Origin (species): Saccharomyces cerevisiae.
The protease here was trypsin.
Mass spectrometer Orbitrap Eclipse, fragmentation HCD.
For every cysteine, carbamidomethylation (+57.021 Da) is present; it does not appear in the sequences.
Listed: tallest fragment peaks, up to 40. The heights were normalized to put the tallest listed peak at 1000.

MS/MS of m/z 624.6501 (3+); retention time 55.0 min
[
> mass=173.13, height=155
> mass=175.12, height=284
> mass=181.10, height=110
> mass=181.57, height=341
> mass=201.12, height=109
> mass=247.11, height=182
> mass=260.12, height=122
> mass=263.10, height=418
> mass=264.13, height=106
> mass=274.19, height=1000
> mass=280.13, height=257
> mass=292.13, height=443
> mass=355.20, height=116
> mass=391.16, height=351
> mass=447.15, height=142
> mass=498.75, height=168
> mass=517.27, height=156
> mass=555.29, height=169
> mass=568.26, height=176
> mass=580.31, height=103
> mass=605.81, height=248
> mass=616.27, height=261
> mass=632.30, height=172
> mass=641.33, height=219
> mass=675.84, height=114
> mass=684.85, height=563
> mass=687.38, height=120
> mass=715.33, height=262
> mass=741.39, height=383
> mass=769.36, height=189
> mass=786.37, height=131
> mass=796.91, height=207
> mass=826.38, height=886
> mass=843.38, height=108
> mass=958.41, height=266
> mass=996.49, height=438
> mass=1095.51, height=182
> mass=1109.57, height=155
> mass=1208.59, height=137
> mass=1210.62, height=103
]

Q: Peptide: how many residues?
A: A total of 16 residues.

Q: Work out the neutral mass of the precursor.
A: 1870.928 Da, from (m/z − 1.00728) × 3.

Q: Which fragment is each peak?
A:
internal LS-CO: 173.13
y1: 175.12
internal LS: 201.12
internal SAT: 260.12
b2: 263.10
y2: 274.19
b3: 391.16
y8++: 498.75
y4: 517.27
y9++: 555.29
y10++: 605.81
y5: 632.30
y11++: 641.33
y12-H2O++: 675.84
y12++: 684.85
y13++: 741.39
y6: 769.36
y14-NH3++: 796.91
y7: 826.38
y8: 996.49
y9: 1109.57
y10: 1210.62

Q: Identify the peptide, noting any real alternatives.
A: [Acetyl]-GYQLSATLK[Acetyl]GHDQDVR 0.99
Likely co-fragmented peptide: QYDGAFFMDR/2 at m/z 625.27, with b2 292.13, y4 568.26, y5 715.33, y6 786.37, y7 843.38, y8 958.41